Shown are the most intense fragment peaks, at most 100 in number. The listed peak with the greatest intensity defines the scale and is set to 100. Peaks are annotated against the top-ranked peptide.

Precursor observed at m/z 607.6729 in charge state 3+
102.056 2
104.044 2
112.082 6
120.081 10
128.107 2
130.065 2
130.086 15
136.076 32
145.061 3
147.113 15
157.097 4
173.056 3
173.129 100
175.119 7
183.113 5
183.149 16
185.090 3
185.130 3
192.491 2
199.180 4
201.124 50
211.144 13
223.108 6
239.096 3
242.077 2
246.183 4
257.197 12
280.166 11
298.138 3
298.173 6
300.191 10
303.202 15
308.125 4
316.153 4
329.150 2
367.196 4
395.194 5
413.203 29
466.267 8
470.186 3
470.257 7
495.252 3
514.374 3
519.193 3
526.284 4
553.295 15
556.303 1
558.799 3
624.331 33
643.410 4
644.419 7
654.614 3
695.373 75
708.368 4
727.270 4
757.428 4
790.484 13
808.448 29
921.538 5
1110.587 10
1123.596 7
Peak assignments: a2 = 173.13 | y7 = 695.37 | b2 = 201.12 | y6 = 624.33 | Imm-Y = 136.08 | PLSD internal = 413.20 | y8 = 808.45 | PL-CO internal = 183.15 | y1 = 147.11 | y1-NH3 = 130.09 | y5 = 553.30 | y3 = 303.20 | PL internal = 211.14 | SPL-H2O internal = 280.17 | b3 = 300.19 | y4 = 466.27 | y11 = 1123.60 | b5-H2O = 470.26 | SPL internal = 298.17 | b2-H2O = 183.11 | y9 = 921.54 | PLSDL internal = 526.28 | GV internal = 157.10 | y2 = 246.18 | SYG internal = 308.13 | SP internal = 185.09 | IA internal = 185.13
Candidate: SIVTSPLSDLIAASYGVK [near certain]
Modifications: none | Elemental formula: C82H137N19O27 | Calculated mass: 1819.9931 Da | Error: +2.1 ppm | Explained intensity: 77% | Neutral mass: 1819.997 Da | Order not fixed by the main ion series: S1-I2, T4-L7, S8-D9

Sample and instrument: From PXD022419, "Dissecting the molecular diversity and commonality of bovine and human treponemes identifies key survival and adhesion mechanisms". Recorded for this sample: organism: Treponema pedis; material: cell pellet. The proteins underwent trypsin digestion. The mass spectrometer used for acquisition was Q Exactive.